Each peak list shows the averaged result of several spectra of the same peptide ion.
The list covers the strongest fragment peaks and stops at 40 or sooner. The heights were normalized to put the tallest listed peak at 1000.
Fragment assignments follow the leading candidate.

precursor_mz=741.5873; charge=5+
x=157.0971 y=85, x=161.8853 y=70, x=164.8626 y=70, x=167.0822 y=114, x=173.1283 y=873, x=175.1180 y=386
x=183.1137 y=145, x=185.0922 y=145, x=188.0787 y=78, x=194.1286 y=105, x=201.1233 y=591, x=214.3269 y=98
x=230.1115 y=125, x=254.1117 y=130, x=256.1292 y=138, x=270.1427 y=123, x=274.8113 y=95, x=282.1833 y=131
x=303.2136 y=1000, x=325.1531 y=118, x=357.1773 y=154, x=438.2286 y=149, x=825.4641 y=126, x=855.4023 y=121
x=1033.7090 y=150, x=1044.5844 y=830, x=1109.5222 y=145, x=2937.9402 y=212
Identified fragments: 157.0971 is int. PS-CO, 167.0822 is int. PS-H2O, 173.1283 is a2, 175.1180 is y1, 183.1137 is b2-H2O, 185.0922 is int. PS, 201.1233 is b2, 230.1115 is int. TQ, 270.1427 is b3-H2O, 303.2136 is y2, 357.1773 is b4-H2O, 1044.5844 is b11
Call: SLSSVVTVPSSSLGTQTYIC(cam)NVNHKPSNTKVDKR (prob. 60%)

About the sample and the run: Fragmentation method: HCD.